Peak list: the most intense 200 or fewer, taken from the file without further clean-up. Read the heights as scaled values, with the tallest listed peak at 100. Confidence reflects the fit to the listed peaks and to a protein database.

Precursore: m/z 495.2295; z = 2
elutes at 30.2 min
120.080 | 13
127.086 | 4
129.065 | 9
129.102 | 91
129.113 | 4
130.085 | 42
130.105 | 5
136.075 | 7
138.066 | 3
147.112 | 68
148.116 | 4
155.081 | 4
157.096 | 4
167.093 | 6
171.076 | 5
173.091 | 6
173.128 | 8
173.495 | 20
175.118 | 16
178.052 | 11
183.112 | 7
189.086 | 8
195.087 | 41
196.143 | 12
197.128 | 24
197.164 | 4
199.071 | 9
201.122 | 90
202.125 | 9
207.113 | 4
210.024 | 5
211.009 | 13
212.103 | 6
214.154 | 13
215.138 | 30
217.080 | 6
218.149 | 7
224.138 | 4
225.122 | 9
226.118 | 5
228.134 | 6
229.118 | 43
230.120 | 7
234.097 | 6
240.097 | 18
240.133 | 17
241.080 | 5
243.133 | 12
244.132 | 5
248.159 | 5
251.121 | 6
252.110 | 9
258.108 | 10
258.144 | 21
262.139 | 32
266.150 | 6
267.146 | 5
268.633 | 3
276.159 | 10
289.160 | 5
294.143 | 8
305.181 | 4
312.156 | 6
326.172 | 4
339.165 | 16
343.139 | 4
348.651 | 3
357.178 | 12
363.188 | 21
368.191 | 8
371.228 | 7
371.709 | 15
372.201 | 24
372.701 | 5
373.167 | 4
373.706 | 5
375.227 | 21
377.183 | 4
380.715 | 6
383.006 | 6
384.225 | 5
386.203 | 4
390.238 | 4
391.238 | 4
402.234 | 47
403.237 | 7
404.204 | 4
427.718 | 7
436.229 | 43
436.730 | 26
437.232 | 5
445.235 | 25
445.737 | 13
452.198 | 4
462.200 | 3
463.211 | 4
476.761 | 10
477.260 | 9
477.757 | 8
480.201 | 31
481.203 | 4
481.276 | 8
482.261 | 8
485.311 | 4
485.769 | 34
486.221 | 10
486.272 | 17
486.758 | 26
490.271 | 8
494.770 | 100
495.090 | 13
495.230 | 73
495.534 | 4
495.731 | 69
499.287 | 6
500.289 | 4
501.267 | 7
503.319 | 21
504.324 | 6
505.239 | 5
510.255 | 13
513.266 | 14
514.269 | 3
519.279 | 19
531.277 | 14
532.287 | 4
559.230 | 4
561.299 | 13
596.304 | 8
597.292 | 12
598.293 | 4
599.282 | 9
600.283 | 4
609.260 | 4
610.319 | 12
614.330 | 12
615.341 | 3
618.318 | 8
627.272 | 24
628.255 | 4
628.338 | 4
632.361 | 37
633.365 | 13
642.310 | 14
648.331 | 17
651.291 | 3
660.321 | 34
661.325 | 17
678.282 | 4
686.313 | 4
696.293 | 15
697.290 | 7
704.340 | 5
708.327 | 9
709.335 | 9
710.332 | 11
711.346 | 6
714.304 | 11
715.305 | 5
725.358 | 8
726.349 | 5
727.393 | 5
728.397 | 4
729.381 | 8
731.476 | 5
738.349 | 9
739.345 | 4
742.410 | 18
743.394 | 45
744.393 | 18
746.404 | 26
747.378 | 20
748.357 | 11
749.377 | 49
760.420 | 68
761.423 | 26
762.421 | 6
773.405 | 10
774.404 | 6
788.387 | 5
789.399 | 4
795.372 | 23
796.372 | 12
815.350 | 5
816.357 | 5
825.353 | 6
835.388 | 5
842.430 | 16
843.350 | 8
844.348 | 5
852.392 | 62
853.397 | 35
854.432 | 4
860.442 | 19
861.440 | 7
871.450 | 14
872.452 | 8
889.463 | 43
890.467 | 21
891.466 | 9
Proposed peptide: HGGPMFSEK
Probability: 0.99
PTMs: none; Elemental formula: C43H64N12O13S; Monoisotopic mass: 988.4437 Da; Share of listed intensity explained: 28%; Precursor neutral mass: 988.444 Da
Peak labels: immonium F 120.08; y1-H2O 129.10; y1-NH3 130.09; y1-H2O+i 130.11; y1 147.11; y1+i 148.12; a2 167.09; b2 195.09; internal GGP 212.10; b3-H2O 234.10; b3 252.11; y2-H2O 258.14; y2 276.16; b7-H2O²⁺ 348.65; y3 363.19; b5 480.20; b5+i 481.20; parent-H2O²⁺ 486.22; parent²⁺ 495.23; parent²⁺+i 495.73; y4 510.26; b6-H2O 609.26; b6 627.27; a7 686.31; b7-H2O 696.29; b7-H2O+i 697.29; b7 714.30; b7+i 715.31; y6 738.35; y7 795.37; y7+i 796.37; a8 815.35; a8+i 816.36; b8 843.35; b8+i 844.35; y8 852.39; y8+i 853.40

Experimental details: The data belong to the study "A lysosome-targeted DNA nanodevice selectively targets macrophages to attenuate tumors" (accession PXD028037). Source species: Mus musculus. The study asks why tumor-associated macrophages cross-present antigens poorly, linking this to hyperactive lysosomal cysteine protease activity, and tests a lysosome-targeted DNA nanodevice (E64-DNA) that inhibits these proteases in mouse tumor models. Proteomics compared whole-cell lysates of M1 and M2 bone marrow-derived macrophages and sorted M1-like and M2-like tumor-associated macrophages. The peptides result from digestion with trypsin. These are HCD spectra acquired on Orbitrap Fusion Lumos.